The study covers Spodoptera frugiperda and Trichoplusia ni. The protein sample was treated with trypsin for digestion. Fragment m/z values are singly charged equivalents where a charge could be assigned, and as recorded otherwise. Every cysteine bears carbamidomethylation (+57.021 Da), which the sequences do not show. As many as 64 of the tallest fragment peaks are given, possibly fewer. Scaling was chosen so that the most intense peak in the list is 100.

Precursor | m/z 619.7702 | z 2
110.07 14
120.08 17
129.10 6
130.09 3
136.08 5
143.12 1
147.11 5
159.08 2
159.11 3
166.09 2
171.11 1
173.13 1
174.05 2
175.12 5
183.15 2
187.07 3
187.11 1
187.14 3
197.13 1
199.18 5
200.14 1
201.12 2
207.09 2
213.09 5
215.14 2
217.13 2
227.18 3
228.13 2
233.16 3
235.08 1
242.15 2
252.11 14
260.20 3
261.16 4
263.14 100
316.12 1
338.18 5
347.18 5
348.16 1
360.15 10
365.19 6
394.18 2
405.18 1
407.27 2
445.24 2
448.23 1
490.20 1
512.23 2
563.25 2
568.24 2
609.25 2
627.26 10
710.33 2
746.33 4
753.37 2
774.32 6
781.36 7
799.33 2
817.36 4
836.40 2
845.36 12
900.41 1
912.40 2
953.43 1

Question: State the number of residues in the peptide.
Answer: A total of 10 residues.

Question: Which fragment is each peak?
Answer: 166.09 y1+, 263.14 y2+, 394.18 y3+, 252.11 b2+, 365.19 b3+, 512.23 b4+, 627.26 b5+, 774.32 b6+, 845.36 b7+, 235.08 b2-NH3+, 347.18 b3-H2O+, 448.23 b4-CH4SO+, 563.25 b5-CH4SO+, 609.25 b5-H2O+, 710.33 b6-CH4SO+, 781.36 b7-CH4SO+, 746.33 a6+, 817.36 a7+, 200.14 internal NI-CO, 228.13 internal NI, 490.20 internal NIM(+15.99)D, 110.07 Imm-H, 120.08 Imm-F

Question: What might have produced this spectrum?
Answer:
1) HNIM(+15.99)DFAMPF (0.99)

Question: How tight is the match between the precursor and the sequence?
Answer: Error -0.1 ppm vs. calculated m/z 619.7703.